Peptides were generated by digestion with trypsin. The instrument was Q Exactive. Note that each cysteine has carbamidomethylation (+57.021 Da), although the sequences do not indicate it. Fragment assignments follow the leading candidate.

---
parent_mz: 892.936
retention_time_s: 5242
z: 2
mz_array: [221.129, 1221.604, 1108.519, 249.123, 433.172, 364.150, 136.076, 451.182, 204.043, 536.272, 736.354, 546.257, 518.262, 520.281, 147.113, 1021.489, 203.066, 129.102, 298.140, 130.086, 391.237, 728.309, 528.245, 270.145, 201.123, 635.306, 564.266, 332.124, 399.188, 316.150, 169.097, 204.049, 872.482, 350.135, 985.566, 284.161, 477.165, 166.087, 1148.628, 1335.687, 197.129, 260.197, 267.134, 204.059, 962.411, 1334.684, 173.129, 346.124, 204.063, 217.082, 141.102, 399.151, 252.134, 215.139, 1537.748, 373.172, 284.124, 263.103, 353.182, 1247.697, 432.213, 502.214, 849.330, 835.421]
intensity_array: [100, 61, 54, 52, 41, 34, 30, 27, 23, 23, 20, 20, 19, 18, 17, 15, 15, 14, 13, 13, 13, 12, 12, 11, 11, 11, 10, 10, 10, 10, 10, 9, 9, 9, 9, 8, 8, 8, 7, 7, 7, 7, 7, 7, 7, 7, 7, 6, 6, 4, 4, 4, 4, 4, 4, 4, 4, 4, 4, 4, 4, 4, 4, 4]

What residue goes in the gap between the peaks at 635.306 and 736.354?
For a gap of 101.048, the match is threonine (T), with residue mass 101.048.

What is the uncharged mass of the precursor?
M = (m/z − 1.00728) × 2 = 1783.857 Da.

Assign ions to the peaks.
ion	m/z
y1	147.113
y2	260.197
y3	391.237
y4	520.281
y5	635.306
y6	736.354
y7	835.421
y9	1021.489
y10	1108.519
y11	1221.604
y12	1334.684
b2	249.123
b3	364.150
b4	451.182
b5	564.266
y1-H2O	129.102
y1-NH3	130.086
b4-H2O	433.172
b5-H2O	546.257
a2	221.129
a5	536.272
int SI-CO	173.129
int SI	201.123
int DS	203.066
int SE	217.082
int FD	263.103
int DSI-H2O	298.140
int DSI	316.150
int FDS-H2O	332.124
int TDE	346.124
int FDS	350.135
int SEGV	373.172
int TDEM	477.165
y12 isotope	1335.687

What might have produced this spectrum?
* TFDSILSEGVTDEMIK (confident)

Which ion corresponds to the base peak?
m/z 221.129 represents a2, namely the first 2 residues (TF), charge 1+, minus CO.

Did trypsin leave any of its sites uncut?
No.

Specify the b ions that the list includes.
b2, b3, b4 and b5.